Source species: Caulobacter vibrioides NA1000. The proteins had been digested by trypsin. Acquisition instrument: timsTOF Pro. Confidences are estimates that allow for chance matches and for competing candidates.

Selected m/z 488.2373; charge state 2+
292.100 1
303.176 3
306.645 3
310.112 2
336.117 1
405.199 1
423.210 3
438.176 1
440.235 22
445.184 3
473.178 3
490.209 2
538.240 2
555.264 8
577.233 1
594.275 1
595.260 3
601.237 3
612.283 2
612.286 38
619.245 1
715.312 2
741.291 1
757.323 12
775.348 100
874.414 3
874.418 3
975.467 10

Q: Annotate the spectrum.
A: 303.18 [y2], 306.65 [y5++], 310.11 [internal-GDH], 336.12 [internal-YGD], 423.21 [y3-NH3], 438.18 [internal-GDHQ], 440.24 [y3], 473.18 [internal-YGDH], 538.24 [y4-NH3], 555.26 [y4], 594.28 [y5-H2O], 595.26 [y5-NH3], 612.29 [y5], 775.35 [y6], 874.42 [y7], 975.47 [prec]

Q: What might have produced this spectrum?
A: TVYGDHQR, very high